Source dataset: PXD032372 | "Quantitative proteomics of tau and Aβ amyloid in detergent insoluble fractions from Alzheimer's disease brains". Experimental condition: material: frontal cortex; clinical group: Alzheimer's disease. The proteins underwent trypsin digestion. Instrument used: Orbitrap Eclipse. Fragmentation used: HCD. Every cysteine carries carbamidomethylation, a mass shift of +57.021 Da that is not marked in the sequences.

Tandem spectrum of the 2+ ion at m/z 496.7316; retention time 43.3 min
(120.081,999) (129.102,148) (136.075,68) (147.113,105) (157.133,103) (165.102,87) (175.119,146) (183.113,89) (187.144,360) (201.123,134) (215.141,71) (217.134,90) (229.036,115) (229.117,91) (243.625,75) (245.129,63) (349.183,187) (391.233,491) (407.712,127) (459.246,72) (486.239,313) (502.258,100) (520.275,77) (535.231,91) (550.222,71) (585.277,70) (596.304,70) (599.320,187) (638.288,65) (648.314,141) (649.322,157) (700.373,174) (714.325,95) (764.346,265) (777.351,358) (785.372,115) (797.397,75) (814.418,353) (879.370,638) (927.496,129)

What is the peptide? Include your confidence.
IDDEEPFK - firm

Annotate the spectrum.
120.08 immonium F; 879.37 y7; 391.23 y3; 764.35 y6; 649.32 y5; 129.10 y1-H2O; 201.12 a2; 147.11 y1; 502.26 y4-H2O; 229.12 b2; 217.13 int PF-CO; 520.28 y4; 245.13 int PF
Probable co-eluting peptide: FQTHAEAQAAINTLHSSR/4 at m/z 496.25, with 175.12 y1; 349.18 y3; 486.24 y4; 585.28 b5; 599.32 y5; 700.37 y6; 814.42 y7; 927.50 y8